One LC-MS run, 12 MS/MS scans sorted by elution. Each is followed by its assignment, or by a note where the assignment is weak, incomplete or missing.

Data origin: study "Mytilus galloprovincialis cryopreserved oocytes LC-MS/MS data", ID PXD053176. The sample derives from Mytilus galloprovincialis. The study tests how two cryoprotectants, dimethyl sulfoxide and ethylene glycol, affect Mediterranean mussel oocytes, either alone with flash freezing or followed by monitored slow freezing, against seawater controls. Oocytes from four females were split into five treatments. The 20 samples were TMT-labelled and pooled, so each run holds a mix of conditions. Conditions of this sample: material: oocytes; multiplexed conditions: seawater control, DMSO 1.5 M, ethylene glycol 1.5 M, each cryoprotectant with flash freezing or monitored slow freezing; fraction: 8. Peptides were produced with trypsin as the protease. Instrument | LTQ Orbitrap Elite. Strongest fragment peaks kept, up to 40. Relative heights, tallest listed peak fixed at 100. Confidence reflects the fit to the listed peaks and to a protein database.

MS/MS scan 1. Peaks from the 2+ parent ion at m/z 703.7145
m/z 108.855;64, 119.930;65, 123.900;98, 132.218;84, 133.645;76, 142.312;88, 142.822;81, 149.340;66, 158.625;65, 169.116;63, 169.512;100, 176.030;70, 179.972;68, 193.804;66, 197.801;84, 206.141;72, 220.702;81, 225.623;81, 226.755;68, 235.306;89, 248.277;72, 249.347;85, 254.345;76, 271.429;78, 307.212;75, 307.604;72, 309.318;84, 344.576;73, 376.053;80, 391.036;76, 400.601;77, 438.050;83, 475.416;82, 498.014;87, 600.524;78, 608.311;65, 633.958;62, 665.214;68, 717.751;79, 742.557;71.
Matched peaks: none
Candidates: none found
Observed mass: 1405.414 Da

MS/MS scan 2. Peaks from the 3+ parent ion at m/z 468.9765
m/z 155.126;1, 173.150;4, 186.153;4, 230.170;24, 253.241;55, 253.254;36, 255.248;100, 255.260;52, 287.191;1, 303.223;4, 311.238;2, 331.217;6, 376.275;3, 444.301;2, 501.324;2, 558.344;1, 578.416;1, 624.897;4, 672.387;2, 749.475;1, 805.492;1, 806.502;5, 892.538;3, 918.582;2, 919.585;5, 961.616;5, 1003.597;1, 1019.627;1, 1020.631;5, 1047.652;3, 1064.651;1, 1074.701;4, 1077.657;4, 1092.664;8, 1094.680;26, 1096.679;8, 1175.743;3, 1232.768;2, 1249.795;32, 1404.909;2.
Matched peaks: 230.170 (tag ion); 303.223 (a1); 331.217 (b1); 376.275 (y1); 444.301 (b2); 501.324 (b3); 558.344 (b4); 672.387 (b5); 961.616 (y5); 1074.701 (y6); 1404.909 (precursor)
Candidates:
- (tmt)-TLGGNK(tmt)K(tmt) - 0.90
Calculated mass: 1403.9069 Da
Precursor error: +0.6 ppm
Bonds covered: 6 of 6
Observed mass: 1403.908 Da

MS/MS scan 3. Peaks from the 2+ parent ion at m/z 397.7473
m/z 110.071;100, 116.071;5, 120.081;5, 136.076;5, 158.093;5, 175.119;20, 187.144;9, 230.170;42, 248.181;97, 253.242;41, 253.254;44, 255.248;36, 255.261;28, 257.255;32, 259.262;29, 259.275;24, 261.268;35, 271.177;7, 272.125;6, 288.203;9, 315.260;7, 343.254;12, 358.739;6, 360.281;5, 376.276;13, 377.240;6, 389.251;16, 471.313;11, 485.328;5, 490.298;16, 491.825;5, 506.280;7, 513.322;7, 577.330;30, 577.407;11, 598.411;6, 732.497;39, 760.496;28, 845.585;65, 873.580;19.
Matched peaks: none
Candidates: unassigned
Observed mass: 793.480 Da

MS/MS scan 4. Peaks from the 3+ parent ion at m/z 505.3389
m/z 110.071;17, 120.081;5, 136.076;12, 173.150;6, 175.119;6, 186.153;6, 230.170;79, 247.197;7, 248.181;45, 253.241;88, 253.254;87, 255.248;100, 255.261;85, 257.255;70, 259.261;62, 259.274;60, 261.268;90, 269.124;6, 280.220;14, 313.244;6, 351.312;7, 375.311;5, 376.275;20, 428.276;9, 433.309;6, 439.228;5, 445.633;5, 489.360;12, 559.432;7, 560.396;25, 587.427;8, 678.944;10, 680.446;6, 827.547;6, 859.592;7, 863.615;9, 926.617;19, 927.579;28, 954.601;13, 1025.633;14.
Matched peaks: 230.170 (tag ion); 376.275 (y1); 428.276 (b4++); 489.360 (y2); 559.432 (a1); 560.396 (y3); 587.427 (b1); 927.579 (y7)
Candidates:
- (tmt)-K(tmt)PNGVAIK(tmt) - 0.70
- none of these - 0.30
Observed mass: 1512.995 Da

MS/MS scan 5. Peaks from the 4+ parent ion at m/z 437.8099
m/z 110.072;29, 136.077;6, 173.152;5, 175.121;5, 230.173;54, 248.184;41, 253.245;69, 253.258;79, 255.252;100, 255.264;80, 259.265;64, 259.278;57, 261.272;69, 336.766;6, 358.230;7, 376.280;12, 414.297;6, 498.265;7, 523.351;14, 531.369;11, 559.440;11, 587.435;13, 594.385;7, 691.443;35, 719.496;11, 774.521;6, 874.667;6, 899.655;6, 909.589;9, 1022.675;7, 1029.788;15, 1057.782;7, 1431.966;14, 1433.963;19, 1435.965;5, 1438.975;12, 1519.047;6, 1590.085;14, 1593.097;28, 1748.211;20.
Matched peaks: 230.173 (tag ion); 376.280 (y1); 523.351 (y2); 559.440 (a1); 587.435 (b1); 594.385 (y3); 691.443 (y4); 1029.788 (a3); 1057.782 (b3); 1748.211 (precursor)
Candidates:
- (tmt)-K(tmt)LK(tmt)PAFK(tmt) - 0.85
- none of these - 0.15
Calculated mass: 1747.1895 Da
Precursor error: +12.0 ppm
Bonds covered: 5 of 6
Observed mass: 1747.210 Da

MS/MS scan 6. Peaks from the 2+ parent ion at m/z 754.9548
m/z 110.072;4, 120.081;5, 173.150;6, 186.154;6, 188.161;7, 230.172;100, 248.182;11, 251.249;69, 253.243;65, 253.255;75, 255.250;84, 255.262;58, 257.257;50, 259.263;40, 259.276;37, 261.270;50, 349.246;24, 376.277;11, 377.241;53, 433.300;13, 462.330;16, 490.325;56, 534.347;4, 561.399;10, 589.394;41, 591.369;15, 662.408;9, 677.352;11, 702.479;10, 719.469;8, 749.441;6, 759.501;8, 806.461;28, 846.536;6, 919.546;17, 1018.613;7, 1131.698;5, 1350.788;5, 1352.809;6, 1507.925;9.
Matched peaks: 120.081 (imm. F); 230.172 (tag ion); 376.277 (y1); 677.352 (b4); 719.469 (y4)
Candidates:
- (tmt)-MTTNLPVFK(tmt) - 0.40
- (tmt)-M(ox)IVASASINK(tmt) at M+1 - 0.15
- none of these - 0.45
The fragments do not clearly separate these candidates.
Observed mass: 1507.895 Da
Looks chimeric with: (tmt)-FLVIGSAGTGK(tmt) [z=2] - 433.300 (y2); 490.325 (b2); 534.347 (y3); 589.394 (b3); 591.369 (y4); 662.408 (y5); 702.479 (b4); 749.441 (y6); 759.501 (b5); 806.461 (y7); 919.546 (y8); 1018.613 (y9); 1131.698 (y10)

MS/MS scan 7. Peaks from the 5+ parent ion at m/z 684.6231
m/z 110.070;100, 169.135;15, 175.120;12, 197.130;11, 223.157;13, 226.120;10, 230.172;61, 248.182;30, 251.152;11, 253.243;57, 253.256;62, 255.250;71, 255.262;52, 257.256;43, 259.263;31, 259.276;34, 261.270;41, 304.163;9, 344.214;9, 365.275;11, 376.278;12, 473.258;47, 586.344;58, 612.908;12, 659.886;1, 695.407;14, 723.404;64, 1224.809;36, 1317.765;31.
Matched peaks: 110.070 (imm. H); 175.120 (y1); 230.172 (tag ion); 344.214 (b1); 473.258 (b2); 586.344 (b3); 612.908 (y9++); 695.407 (a4); 723.404 (b4); 1224.809 (y9)
Candidates:
- (tmt)-NELHHLLDK(tmt)PQLQGIPVLVLGNK(tmt)R - 0.90
Calculated mass: 3418.0545 Da
Precursor error: +7.2 ppm
Bonds covered: 6 of 23
Observed mass: 3418.079 Da

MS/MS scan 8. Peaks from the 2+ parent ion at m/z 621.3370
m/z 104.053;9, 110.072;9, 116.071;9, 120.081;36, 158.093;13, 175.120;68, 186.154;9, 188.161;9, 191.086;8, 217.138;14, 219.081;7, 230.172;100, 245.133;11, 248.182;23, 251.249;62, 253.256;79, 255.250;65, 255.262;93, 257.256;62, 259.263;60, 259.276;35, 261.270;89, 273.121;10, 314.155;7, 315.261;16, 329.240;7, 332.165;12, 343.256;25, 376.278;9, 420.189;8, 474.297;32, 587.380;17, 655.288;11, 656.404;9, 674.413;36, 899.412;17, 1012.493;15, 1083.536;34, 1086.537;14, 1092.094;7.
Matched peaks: 104.053 (imm. M); 120.081 (imm. F); 158.093 (y1-NH3); 175.120 (y1); 230.172 (tag ion); 273.121 (y2-NH3); 314.155 (internal MIS-H2O); 315.261 (a1); 332.165 (internal MIS); 343.256 (b1); 420.189 (y3-NH3); 474.297 (b2); 587.380 (b3); 655.288 (y5); 656.404 (b4-H2O); 674.413 (b4); 899.412 (y7)
Candidates:
- (tmt)-LMISMFDR - 0.70
- none of these - 0.30
Observed mass: 1240.659 Da

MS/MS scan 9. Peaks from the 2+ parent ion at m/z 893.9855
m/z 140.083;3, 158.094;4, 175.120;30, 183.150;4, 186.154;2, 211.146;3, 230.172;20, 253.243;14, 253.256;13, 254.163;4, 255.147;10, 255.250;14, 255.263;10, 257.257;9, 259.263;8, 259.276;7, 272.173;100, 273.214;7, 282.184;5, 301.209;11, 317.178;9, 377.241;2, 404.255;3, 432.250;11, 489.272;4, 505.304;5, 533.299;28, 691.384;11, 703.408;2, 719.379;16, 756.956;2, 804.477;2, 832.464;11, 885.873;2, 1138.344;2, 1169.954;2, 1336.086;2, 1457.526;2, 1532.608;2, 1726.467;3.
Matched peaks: 158.094 (y1-NH3); 175.120 (y1); 183.150 (internal LP-CO); 211.146 (internal LP); 230.172 (tag ion); 254.163 (y2-H2O); 255.147 (y2-NH3); 272.173 (y2); 273.214 (a1); 282.184 (internal PIA); 301.209 (b1); 404.255 (a2); 432.250 (b2); 505.304 (a3); 533.299 (b3); 691.384 (a4); 719.379 (b4); 832.464 (b5)
Candidates:
- (tmt)-AMTWLPIAWTDPR - 0.95
Calculated mass: 1785.9439 Da
Precursor error: +7.0 ppm
Bonds covered: 7 of 12
Observed mass: 1785.956 Da

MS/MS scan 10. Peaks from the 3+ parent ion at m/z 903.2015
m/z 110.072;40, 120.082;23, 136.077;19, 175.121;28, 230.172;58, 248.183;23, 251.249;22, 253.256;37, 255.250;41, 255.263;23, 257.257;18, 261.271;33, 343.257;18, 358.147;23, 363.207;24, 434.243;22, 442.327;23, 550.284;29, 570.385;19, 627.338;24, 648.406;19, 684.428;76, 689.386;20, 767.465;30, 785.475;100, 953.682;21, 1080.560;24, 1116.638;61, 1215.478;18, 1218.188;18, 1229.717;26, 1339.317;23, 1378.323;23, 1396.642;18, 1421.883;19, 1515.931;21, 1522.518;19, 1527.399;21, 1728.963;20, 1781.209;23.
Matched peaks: 120.082 (imm. F); 175.121 (y1); 230.172 (tag ion); 343.257 (b1); 363.207 (internal PPPA); 434.243 (internal PPPAA); 442.327 (b2); 570.385 (b4); 684.428 (b5); 767.465 (b6-H2O); 785.475 (b6); 1116.638 (y11); 1229.717 (y12)
Candidates:
- (tmt)-IVAGNTPPPAAFILGLNTGVLSVTR - 0.90
Calculated mass: 2706.5635 Da
Precursor error: +7.1 ppm
Bonds covered: 8 of 24
Observed mass: 2706.583 Da

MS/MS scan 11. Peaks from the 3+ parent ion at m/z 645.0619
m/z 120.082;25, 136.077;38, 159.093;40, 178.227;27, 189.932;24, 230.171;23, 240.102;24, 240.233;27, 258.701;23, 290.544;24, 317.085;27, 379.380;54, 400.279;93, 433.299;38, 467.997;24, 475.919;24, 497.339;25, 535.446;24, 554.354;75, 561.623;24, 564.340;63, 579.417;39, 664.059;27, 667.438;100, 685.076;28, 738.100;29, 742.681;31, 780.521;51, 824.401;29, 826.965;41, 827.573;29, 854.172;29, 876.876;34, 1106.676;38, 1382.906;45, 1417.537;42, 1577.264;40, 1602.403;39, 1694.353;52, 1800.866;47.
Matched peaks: 136.077 (imm. Y); 230.171 (tag ion); 400.279 (b2); 433.299 (y2); 554.354 (b4); 564.340 (y3); 667.438 (b5); 780.521 (b6)
Candidates:
- (tmt)-AVPGLLEALYLMGK(tmt) - 0.90
Calculated mass: 1932.1524 Da
Precursor error: +5.9 ppm
Bonds covered: 6 of 13
Observed mass: 1932.164 Da

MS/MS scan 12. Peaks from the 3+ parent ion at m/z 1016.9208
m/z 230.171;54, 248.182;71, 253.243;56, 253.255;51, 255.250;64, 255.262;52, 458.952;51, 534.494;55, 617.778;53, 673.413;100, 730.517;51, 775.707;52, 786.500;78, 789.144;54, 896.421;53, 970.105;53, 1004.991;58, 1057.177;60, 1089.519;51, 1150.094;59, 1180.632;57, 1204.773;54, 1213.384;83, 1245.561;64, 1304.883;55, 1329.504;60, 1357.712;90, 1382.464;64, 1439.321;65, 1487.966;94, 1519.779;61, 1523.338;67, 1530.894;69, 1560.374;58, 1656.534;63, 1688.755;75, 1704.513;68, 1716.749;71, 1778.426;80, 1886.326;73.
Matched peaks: 230.171 (tag ion); 673.413 (b5); 786.500 (b6); 1519.779 (y11)
Candidates:
- (tmt)-ATIASLEGK(tmt)ISSLEEQLDIESK(tmt) - 0.45
- none of these - 0.55
Observed mass: 3047.741 Da